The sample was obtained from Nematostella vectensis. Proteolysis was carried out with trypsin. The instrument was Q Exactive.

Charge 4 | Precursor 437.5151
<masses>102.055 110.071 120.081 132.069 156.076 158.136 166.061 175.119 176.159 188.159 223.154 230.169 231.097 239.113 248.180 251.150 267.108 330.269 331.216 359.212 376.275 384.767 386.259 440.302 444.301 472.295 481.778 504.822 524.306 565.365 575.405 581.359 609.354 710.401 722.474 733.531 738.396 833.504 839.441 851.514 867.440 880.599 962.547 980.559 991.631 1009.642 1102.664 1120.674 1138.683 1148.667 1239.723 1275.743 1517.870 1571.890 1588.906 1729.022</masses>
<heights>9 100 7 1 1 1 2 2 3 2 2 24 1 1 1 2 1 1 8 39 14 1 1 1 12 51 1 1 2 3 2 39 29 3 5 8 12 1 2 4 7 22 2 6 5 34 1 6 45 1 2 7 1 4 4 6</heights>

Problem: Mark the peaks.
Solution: 102.055 immonium E; 110.071 immonium H; 120.081 immonium F; 223.154 LH-CO internal; 230.169 whole tag; 239.113 HE-CO internal; 251.150 LH internal; 267.108 HE internal; 331.216 a1; 359.212 b1; 376.275 y1; 444.301 a2; 472.295 b2; 581.359 a3; 609.354 b3; 710.401 a4; 733.531 y2; 738.396 b4; 839.441 a5; 867.440 b5; 880.599 y3; 991.631 y4-H2O; 1009.642 y4; 1120.674 y5-H2O; 1138.683 y5; 1275.743 y6

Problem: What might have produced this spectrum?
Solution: (tmt)-ELHEEFK(tmt)K(tmt)
Confidence in the match: 0.99
Next best: none in contention

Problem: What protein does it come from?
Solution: Uncharacterized protein (NEMVEDRAFT_v1g245153, A7SGM0), residues 256 to 263.

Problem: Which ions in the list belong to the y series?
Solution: y1, y2, y3, y4, y5 and y6.

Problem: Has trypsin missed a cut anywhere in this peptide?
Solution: After K7; 1 in total.

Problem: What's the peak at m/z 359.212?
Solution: The ion observed at m/z 359.212 is b1. It represents the first residue (E), charge 1+.